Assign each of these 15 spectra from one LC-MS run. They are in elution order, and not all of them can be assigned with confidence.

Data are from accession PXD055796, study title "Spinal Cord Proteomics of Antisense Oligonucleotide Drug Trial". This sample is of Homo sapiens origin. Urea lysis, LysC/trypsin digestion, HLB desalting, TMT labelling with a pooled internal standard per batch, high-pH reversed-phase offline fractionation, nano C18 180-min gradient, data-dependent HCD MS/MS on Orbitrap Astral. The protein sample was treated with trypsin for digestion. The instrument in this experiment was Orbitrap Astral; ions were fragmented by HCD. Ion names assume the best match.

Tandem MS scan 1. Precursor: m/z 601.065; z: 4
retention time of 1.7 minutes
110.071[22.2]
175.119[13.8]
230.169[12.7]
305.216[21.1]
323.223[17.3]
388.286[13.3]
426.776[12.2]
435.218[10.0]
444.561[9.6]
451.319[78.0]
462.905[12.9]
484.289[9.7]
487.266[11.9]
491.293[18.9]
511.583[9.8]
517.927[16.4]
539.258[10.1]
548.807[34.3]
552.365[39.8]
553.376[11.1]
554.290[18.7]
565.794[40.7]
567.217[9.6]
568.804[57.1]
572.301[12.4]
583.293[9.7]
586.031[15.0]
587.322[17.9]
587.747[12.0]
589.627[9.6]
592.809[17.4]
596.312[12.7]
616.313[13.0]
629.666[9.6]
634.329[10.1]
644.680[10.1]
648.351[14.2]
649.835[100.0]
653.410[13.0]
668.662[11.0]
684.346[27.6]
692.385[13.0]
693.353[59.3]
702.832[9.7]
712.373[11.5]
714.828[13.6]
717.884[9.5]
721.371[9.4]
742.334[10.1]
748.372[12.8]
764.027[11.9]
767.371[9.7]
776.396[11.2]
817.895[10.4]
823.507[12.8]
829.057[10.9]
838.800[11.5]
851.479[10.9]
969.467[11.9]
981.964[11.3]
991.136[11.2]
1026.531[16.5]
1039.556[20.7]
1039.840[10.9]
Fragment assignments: y1+ 451.32; y2+ 552.37; y3+ 653.41; b2++ 426.78; b3++ 491.29; b4++ 548.81; b6++ 649.84; b7++ 693.35; y5-NH3+ 851.48; b7-H2O++ 684.35; precursor-H2O++++ 596.31
Suggested sequence: [TMTpro]-DK[TMTpro]EDSDSM[Oxidation]TNTTK[TMTpro] with an M+1 precursor, secure, 99%
Modifications: a TMTpro tag on the N-terminus, a TMTpro tag on K2, oxidation on M8 and a TMTpro tag on K13
Protein: Protein AHNAK2 (AHNAK2, Q8IVF2)

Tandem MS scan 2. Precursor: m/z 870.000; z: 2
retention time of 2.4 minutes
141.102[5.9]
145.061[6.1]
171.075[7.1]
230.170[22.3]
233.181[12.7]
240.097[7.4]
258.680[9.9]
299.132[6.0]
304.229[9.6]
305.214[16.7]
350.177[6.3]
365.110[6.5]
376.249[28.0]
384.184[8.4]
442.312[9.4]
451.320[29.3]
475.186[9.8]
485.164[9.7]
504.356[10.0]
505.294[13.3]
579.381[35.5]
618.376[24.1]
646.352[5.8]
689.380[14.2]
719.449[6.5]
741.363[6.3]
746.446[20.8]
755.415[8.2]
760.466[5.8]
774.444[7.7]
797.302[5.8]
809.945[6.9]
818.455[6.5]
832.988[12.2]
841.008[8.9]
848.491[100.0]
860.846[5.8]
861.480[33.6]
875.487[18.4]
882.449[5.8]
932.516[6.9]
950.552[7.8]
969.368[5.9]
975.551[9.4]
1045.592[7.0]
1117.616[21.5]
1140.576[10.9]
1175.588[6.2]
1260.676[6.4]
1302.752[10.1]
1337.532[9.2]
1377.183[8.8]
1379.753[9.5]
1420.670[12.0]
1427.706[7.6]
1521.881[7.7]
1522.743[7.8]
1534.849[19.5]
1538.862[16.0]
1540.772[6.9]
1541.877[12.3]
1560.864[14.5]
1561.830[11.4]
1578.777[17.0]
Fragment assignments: y1+ 451.32; b1+ 376.25; b2+ 505.29; b3+ 618.38; b4+ 746.45; b5+ 875.49; b6+ 932.52; y3-NH3+ 719.45; y6-H2O+ 975.55; precursor-NH3++ 861.48; intact tag 305.21
Suggested sequence: [TMTpro]-AELQEGARQ[Deamidated]K[TMTpro], favoured, 80% or [TMTpro]-AELQEGARQK[TMTpro] with an M+1 precursor, outside chance, 10%
Either deamidation, or the instrument picked a heavier isotope.
Protein: Apolipoprotein A-I (APOA1, P02647)

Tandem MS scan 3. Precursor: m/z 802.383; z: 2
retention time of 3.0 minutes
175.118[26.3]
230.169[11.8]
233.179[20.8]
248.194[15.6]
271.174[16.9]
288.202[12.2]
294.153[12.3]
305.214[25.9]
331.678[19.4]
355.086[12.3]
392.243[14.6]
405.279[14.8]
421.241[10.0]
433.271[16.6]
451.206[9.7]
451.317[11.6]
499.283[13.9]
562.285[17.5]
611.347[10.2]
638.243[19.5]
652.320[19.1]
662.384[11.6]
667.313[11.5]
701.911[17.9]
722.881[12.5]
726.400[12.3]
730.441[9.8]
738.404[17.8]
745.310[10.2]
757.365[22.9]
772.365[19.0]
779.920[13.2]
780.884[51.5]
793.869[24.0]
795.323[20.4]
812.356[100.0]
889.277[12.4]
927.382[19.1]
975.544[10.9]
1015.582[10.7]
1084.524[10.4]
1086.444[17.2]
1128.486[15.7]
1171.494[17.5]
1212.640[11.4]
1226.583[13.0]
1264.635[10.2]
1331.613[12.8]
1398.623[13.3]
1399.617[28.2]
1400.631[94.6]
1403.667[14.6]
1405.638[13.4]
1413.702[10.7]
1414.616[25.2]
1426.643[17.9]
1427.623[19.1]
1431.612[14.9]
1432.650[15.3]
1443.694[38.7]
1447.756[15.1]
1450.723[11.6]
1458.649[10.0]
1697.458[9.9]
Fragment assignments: y1+ 175.12; y2+ 288.20; y5+ 652.32; y6+ 812.36; y7+ 927.38; y9+ 1171.49; b1+ 433.27; y2-NH3+ 271.17; y6-NH3+ 795.32; a1+ 405.28; precursor-NH3++ 793.87; intact tag 305.21
Suggested sequence: [TMTpro]-QSR[Deamidated]DC[Carbamidomethyl]FGC[Carbamidomethyl]LR, probable, 90%
Modifications: a TMTpro tag on the N-terminus, citrullination on R3, carbamidomethylation on C5 and carbamidomethylation on C8
Protein: Barrier-to-autointegration factor (BANF1, O75531)

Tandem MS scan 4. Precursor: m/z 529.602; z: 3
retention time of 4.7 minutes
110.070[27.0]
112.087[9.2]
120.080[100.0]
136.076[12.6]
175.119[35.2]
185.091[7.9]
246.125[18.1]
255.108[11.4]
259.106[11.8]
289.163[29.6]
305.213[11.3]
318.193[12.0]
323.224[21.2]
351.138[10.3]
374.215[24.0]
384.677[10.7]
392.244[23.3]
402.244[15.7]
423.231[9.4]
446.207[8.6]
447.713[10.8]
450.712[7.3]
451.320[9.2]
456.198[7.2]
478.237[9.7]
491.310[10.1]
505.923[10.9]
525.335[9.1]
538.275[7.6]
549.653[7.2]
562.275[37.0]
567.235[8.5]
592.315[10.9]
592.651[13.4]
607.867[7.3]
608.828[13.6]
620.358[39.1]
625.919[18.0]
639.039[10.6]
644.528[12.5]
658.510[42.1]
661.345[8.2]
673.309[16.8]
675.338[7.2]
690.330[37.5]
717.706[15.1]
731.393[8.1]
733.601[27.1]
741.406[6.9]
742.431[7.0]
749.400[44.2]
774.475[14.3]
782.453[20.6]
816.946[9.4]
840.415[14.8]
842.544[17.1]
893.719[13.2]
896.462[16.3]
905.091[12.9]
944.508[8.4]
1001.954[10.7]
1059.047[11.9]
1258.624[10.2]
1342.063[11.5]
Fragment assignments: y1+ 175.12; y2+ 289.16; y3+ 402.24; y4+ 562.28; y5+ 690.33; b1+ 392.24; b2+ 491.31; b3+ 620.36; b4+ 749.40; b5+ 896.46; y5-NH3+ 673.31; b4-H2O+ 731.39; imm. R-NH3 112.09; imm. F 120.08; intact tag 305.21
Suggested sequence: [TMTpro]-SVEEFQC[Carbamidomethyl]LNR with an M+1 precursor, secure, 99%
Modifications: a TMTpro tag on the N-terminus and carbamidomethylation on C7

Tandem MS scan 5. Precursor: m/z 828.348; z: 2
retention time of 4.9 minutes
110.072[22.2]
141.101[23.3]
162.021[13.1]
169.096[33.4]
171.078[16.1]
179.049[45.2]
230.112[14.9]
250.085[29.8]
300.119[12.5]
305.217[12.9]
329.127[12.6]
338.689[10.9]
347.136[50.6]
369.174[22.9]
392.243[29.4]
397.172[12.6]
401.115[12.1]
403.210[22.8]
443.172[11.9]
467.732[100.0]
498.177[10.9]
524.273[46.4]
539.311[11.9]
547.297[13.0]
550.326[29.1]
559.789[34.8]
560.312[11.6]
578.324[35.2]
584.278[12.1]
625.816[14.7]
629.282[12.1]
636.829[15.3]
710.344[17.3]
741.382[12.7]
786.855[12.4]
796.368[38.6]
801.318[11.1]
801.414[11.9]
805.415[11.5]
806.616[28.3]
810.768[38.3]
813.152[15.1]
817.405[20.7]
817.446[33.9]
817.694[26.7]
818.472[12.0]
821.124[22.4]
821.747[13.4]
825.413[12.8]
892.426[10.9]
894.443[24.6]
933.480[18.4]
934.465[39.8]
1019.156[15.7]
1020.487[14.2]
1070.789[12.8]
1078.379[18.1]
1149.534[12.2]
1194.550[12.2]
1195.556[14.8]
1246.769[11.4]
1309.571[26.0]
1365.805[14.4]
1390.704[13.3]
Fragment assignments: y1+ 179.05; y2+ 250.09; y3+ 347.14; y9+ 1078.38; b1+ 392.24; b2+ 578.32; b5+ 892.43; b6+ 1020.49; b7+ 1149.53; b8+ 1309.57; y3-H2O+ 329.13; b2-H2O+ 560.31; a2+ 550.33; internal PGC[Carbamidomethyl]Q 443.17
Suggested sequence: [TMTpro]-SWPGC[Carbamidomethyl]QEC[Carbamidomethyl]PAC[Carbamidomethyl], secure, 99%
Modifications: a TMTpro tag on the N-terminus, carbamidomethylation on C5, carbamidomethylation on C8 and carbamidomethylation on C11
Protein: Laminin subunit gamma-1 (LAMC1, P11047)

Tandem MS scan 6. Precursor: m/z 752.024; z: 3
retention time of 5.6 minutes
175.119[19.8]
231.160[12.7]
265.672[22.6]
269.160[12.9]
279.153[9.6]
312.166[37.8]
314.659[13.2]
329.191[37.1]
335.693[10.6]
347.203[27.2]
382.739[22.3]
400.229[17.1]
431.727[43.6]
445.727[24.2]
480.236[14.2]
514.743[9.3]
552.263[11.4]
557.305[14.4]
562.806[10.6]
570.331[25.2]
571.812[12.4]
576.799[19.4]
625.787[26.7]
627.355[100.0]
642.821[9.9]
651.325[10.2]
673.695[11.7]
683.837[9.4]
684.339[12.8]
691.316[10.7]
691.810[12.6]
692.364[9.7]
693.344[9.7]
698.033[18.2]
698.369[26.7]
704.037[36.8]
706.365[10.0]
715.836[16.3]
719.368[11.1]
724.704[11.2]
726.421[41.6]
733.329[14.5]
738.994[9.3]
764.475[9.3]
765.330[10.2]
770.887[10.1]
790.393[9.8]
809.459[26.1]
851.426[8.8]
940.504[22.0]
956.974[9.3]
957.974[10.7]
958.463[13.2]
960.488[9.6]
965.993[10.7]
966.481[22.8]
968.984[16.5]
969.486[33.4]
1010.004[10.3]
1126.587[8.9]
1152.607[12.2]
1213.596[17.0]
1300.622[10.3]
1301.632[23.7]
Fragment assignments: y1+ 175.12; y3+ 329.19; y4+ 400.23; y6+ 570.33; y7+ 627.36; y8+ 726.42; b1++ 231.16; b2++ 314.66; b4++ 445.73; b8++ 625.79; b9++ 691.32; y3-NH3+ 312.17; y9-CH4SO+ 809.46; y10-CH4SO+ 940.50; y13-CH4SO+ 1213.60; y14-CH4SO+ 1300.62; b2-H3PO4++ 265.67; b3-H3PO4++ 347.20; b5-H2O++ 480.24; b7-H2O++ 552.26; b8-H3PO4++ 576.80; b10-H3PO4++ 715.84; precursor-H3PO4+++ 719.37
Suggested sequence: [TMTpro]-RS[Phospho]YVSSGEMM[Oxidation]VGGLAPGR, favoured, 65% or [TMTpro]-RS[Phospho]YVSSGEM[Oxidation]MVGGLAPGR, outside chance, 30%
The site of the modification is ambiguous.
Protein: Glial fibrillary acidic protein (GFAP, P14136)

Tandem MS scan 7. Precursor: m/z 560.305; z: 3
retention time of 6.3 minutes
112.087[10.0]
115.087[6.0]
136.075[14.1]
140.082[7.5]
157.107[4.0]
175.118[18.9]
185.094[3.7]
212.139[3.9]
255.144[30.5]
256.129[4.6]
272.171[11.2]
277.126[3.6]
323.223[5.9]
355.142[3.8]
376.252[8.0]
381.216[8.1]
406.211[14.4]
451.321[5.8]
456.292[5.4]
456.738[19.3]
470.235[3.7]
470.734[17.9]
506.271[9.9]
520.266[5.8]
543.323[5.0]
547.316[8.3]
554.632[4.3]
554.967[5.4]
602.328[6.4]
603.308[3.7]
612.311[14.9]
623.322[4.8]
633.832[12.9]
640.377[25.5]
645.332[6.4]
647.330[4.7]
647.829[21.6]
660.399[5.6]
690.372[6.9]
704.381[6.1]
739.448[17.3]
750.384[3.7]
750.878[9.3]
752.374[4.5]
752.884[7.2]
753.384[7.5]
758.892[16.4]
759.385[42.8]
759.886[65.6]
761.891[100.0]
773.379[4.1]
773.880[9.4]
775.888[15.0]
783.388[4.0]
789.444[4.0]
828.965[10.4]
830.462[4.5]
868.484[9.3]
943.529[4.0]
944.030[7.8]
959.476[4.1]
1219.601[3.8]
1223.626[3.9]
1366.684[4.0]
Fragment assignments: y1+ 175.12; y2+ 272.17; y4+ 456.29; y5+ 543.32; y6+ 640.38; y7+ 739.45; y8+ 868.48; b2+ 547.32; b3+ 660.40; b8+ 1223.63; y1-H2O+ 157.11; y2-NH3+ 255.14; precursor-NH3+++ 554.63; imm. R-NH3 112.09; precursor-NH3+++ isotope 554.97
Suggested sequence: [TMTpro]-NQLEEVPSALPR and a sodium ion in place of a proton (+21.982 Da), position not fixed by the fragments, probable, 90%
Protein: Prolargin (PRELP, P51888)

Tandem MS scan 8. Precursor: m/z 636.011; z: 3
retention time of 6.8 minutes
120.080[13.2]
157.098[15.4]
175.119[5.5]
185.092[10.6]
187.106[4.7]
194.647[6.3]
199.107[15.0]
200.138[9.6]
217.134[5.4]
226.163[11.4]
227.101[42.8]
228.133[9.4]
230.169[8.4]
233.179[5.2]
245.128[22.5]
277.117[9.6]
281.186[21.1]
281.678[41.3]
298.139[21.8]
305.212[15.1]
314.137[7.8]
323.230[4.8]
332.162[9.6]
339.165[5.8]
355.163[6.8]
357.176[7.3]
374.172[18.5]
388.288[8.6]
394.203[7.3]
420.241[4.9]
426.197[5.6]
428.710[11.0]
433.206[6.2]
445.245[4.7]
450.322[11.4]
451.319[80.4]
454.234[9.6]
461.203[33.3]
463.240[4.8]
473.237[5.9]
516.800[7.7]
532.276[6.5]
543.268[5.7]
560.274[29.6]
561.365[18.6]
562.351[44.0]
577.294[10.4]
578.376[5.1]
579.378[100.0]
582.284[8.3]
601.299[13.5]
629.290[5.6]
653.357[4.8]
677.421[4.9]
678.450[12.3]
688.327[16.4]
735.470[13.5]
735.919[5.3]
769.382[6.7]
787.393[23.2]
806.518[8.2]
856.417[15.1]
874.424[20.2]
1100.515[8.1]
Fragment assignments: y1+ 451.32; y1++ 226.16; y2+ 579.38; y3+ 678.45; y4+ 735.47; y5+ 806.52; y7++ 516.80; b2+ 185.09; b3+ 332.16; b4+ 461.20; b5+ 560.27; b6+ 688.33; b7+ 787.39; b8+ 874.42; b10+ 1100.52; y2-H2O+ 561.37; y2-NH3+ 562.35; y2-NH3++ 281.68; b7-H2O+ 769.38; b8-H2O+ 856.42; a2+ 157.10; a4+ 433.21; a5+ 532.28; internal VS 187.11; internal PE-CO 199.11; internal VQ-CO 200.14; internal PF-CO 217.13; internal PE 227.10; internal VQ 228.13; internal PF 245.13; internal FE 277.12; internal PEA 298.14; internal SPE 314.14; internal EVQ-H2O 339.17; internal PEAG 355.16; internal EVQ 357.18; internal PFE 374.17; internal PFEV 473.24; internal PEAGVQ 582.28; internal PFEVQ 601.30; imm. F 120.08; intact tag 305.21
Suggested sequence: SPFEVQVSPEAGVQK[TMTpro], secure, 99%
Modifications: a TMTpro tag on K15
Protein: Filamin-C (FLNC, Q14315)

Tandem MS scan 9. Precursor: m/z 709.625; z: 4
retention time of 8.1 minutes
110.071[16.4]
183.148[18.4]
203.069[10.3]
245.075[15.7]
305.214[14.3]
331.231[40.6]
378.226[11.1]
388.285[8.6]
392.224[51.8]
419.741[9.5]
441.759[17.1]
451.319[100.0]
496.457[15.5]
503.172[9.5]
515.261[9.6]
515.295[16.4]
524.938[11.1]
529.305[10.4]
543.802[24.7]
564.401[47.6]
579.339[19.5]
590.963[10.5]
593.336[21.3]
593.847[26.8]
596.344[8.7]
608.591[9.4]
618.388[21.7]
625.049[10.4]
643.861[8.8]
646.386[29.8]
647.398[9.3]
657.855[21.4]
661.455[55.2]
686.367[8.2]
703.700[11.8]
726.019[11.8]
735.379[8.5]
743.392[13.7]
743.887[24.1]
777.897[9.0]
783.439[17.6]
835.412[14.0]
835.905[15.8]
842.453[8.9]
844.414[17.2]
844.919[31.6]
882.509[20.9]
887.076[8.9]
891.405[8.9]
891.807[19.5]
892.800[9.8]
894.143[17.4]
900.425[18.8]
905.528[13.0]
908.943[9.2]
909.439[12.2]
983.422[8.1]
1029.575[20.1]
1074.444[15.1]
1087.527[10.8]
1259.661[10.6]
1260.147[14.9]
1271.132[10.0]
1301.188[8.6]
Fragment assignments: y1+ 451.32; y2+ 564.40; y3+ 661.46; y3++ 331.23; y5+ 905.53; b3+ 646.39; b4+ 783.44; b4++ 392.22; b5+ 882.51; b5++ 441.76; b6+ 1029.58; b6++ 515.30; b7++ 543.80; b8++ 593.34; b9++ 657.86; b10++ 686.37; b11++ 743.39; b13++ 844.41; b14++ 908.94; b17++ 1087.53; b2-H2O+ 529.31; b12-H2O++ 777.90; b13-H2O++ 835.41; b13-NH3++ 835.91; b14-NH3++ 900.43; a3+ 618.39; internal DE 245.08; imm. H 110.07; intact tag 305.21; b11++ isotope 743.89; b13++ isotope 844.92; b14++ isotope 909.44
Suggested sequence: [TMTpro]-QNVHVFGVEGNSDELDEPIK[TMTpro] with an M+1 precursor, secure, 99%
Modifications: a TMTpro tag on the N-terminus and a TMTpro tag on K20
Protein: Threonine synthase-like 2 (THNSL2, Q86YJ6)

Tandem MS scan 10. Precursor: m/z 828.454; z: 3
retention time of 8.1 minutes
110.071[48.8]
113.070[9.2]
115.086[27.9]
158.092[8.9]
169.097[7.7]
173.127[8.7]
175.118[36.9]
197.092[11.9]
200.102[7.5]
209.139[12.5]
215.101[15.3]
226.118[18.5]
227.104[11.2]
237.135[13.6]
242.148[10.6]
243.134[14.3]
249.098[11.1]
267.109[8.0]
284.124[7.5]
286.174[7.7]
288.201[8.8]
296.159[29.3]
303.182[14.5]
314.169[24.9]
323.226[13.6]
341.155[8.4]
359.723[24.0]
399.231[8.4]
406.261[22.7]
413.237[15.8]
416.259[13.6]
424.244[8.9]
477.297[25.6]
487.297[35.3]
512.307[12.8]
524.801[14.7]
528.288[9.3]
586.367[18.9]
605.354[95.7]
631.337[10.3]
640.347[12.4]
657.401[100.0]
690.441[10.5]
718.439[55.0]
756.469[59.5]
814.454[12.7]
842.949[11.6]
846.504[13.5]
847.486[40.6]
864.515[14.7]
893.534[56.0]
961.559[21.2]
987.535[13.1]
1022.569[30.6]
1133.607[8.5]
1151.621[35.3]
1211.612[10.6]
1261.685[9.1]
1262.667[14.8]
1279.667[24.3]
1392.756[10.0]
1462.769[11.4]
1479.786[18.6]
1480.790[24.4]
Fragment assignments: y1+ 175.12; y2+ 288.20; y3+ 416.26; y4+ 487.30; y5+ 586.37; y6+ 657.40; y7+ 756.47; y8+ 893.53; y9+ 1022.57; y10+ 1151.62; y11+ 1279.67; y12+ 1392.76; y13+ 1479.79; b1+ 406.26; b2+ 477.30; b3+ 605.35; b4+ 718.44; b5+ 847.49; y1-NH3+ 158.09; y3-NH3+ 399.23; y10-H2O+ 1133.61; y11-H2O++ 631.34; y13-NH3+ 1462.77; a4+ 690.44; internal AQ 200.10; internal HV-CO 209.14; internal HV 237.14; internal QL 242.15; internal LE 243.13; internal EH-H2O 249.10; internal EH 267.11; imm. H 110.07; y13+ isotope 1480.79
Suggested sequence: [TMTpro]-TAQLERSLQEEHVAVAQLR with an M+1 precursor, favoured, 80% or [TMTpro]-TAQLERSLQ[Deamidated]EEHVAVAQLR, outside chance, 10%
Either deamidation, or the instrument picked a heavier isotope.
Protein: Plectin (PLEC, Q15149)

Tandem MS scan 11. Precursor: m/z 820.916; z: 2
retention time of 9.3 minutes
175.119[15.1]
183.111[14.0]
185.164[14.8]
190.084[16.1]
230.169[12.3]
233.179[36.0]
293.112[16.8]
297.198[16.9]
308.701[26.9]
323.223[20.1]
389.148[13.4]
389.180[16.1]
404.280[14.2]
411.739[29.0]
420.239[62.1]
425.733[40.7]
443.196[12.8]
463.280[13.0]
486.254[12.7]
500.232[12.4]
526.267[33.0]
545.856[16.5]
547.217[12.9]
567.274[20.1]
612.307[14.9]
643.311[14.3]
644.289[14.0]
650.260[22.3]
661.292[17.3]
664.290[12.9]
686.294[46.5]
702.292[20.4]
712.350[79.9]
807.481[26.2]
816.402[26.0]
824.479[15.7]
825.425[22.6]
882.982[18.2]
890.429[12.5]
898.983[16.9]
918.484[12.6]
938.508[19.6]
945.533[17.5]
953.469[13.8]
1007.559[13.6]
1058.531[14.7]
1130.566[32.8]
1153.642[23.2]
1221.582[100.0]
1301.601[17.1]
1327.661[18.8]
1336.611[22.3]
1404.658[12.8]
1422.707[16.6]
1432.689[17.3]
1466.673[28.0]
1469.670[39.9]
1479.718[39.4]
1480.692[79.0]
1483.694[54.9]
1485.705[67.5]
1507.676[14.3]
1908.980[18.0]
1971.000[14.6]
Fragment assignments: y1+ 175.12; y7+ 816.40; y9+ 1058.53; y10+ 1221.58; b1+ 420.24; b3+ 712.35; b4+ 825.43; b5+ 938.51; y5-NH3+ 526.27; y6-NH3+ 686.29; internal C[Carbamidomethyl]LD 389.15
Suggested sequence: [TMTpro]-DYELLC[Carbamidomethyl]LDGT[Dehydrated]R, uncertain, 60% or [TMTpro]-DYELLC[Carbamidomethyl]LD[Dehydrated]GTR, outside chance, 30%
The site of the modification is ambiguous.
Protein: Serotransferrin (TF, P02787)

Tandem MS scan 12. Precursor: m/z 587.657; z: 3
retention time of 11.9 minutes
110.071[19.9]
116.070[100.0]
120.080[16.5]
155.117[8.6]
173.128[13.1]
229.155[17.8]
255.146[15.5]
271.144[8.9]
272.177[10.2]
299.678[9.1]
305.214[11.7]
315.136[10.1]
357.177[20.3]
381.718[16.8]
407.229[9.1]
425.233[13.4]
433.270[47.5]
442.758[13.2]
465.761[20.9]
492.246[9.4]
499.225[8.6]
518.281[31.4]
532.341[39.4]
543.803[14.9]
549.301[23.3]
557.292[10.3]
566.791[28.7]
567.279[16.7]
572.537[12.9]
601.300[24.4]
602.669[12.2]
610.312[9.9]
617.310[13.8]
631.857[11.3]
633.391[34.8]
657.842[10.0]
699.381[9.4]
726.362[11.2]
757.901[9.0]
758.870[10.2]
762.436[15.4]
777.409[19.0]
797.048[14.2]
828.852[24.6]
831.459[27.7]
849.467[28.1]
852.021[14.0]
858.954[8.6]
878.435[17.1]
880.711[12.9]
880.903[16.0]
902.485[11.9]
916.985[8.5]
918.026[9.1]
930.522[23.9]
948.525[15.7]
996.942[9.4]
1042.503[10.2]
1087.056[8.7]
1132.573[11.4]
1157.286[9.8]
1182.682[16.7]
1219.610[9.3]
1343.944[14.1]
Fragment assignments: y1+ 116.07; y2+ 229.16; b1+ 433.27; b2+ 532.34; b3+ 633.39; b4+ 762.44; b5+ 849.47; b6+ 948.53; b8+ 1132.57; b9+ 1219.61; b5-H2O+ 831.46; b6-H2O+ 930.52; intact tag 305.21
Suggested sequence: [TMTpro]-QVTESVSD[Dehydrated]SITVLP, uncertain, 50% or [TMTpro]-QVTESVS[Dehydrated]DSITVLP, outside chance, 30% or [TMTpro]-QVTESVSDS[Dehydrated]ITVLP, outside chance, 10%
The site of the modification is ambiguous.
Protein: Protein CutA (CUTA, O60888)

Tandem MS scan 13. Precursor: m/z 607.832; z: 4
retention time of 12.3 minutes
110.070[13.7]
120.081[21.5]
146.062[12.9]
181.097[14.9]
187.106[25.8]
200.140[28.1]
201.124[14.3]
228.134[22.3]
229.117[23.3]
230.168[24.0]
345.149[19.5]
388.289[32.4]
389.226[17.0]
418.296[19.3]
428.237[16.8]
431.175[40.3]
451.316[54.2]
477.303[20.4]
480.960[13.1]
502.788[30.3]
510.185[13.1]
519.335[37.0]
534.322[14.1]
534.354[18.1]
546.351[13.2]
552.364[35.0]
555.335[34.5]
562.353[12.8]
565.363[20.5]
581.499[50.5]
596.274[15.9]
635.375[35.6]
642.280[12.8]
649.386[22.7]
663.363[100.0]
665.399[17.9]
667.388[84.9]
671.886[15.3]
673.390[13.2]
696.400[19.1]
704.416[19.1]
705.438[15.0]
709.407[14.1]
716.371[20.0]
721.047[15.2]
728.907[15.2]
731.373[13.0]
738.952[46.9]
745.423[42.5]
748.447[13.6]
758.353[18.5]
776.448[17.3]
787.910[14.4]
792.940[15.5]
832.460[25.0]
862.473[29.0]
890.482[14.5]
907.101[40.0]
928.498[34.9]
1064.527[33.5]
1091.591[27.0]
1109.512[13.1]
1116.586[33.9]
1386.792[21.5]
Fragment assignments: y1+ 451.32; y2+ 552.36; y3+ 667.39; b2+ 477.30; b3+ 534.32; b4+ 663.36; b5+ 776.45; b6+ 890.48; y2-H2O+ 534.35; y3-H2O+ 649.39; y4-H2O+ 748.45; y7-H2O+ 1091.59; internal LDSD 431.18
Suggested sequence: [TMTpro]-TAGELNLLDSDLDVDTK[TMTpro] with an M+1 precursor, secure, 99%
Modifications: a TMTpro tag on the N-terminus and a TMTpro tag on K17
Protein: Synaptojanin-2 (SYNJ2, O15056)

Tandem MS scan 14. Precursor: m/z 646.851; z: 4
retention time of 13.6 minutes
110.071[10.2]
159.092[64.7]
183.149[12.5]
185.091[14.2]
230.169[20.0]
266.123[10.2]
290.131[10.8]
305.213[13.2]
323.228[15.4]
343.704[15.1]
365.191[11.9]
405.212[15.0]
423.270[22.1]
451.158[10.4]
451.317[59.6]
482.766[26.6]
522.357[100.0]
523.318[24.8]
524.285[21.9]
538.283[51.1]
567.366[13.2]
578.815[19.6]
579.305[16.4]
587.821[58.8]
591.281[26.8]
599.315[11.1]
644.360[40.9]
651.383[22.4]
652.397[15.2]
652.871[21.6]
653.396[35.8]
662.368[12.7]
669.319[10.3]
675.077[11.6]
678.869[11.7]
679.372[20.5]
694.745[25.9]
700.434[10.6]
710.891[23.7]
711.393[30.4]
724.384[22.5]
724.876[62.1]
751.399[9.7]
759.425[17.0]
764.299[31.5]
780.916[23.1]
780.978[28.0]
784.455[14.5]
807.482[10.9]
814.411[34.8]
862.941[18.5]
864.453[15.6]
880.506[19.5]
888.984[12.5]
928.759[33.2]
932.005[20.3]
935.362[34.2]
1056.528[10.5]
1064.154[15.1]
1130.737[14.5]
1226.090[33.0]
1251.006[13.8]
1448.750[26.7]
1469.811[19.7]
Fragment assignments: y1+ 451.32; y2+ 522.36; y3+ 653.40; b3+ 711.39; b6++ 538.28; b7++ 587.82; b8++ 644.36; b9++ 724.38; b10++ 780.92; b7-H2O++ 578.82; b7-NH3++ 579.31; b12-NH3++ 864.45; internal QVH 365.19; imm. H 110.07; imm. W 159.09; intact tag 305.21
Suggested sequence: [TMTpro]-MFQVHQVLC[Carbamidomethyl]IPSWMAK[TMTpro] with an M+1 precursor, secure, 99%
Modifications: a TMTpro tag on the N-terminus, carbamidomethylation on C9 and a TMTpro tag on K16
Protein: Ubiquitin-associated domain-containing protein 2 (UBAC2, Q8NBM4)

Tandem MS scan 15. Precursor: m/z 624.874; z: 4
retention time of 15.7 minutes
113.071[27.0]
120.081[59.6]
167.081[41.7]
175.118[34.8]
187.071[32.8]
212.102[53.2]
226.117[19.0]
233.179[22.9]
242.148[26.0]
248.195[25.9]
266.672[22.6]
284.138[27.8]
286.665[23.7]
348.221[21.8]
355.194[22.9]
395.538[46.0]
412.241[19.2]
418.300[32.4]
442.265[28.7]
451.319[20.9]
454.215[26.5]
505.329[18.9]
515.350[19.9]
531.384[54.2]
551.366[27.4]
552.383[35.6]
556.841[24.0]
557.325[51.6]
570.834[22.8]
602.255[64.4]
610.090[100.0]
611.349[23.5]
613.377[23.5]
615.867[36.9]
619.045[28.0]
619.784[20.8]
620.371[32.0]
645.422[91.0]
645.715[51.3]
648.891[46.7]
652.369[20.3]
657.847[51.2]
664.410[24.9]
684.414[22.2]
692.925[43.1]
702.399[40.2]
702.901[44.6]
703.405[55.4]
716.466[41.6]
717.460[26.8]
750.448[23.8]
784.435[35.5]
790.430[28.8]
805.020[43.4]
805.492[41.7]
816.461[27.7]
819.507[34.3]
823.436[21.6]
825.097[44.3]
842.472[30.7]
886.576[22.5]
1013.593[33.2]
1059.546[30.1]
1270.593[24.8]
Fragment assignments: y1+ 451.32; y6+ 1013.59; y8++ 613.38; b1+ 418.30; b3+ 645.42; b4+ 716.47; b6+ 886.58; y3-NH3+ 664.41; precursor-H2O++++ 620.37; imm. F 120.08
Suggested sequence: [TMTpro]-INLAVANTGILVFQGFT[Dehydrated]K[TMTpro], outside chance, 25% or [TMTpro]-INLAVANT[Dehydrated]GILVFQGFTK[TMTpro], outside chance, 10%
The site of the modification is ambiguous.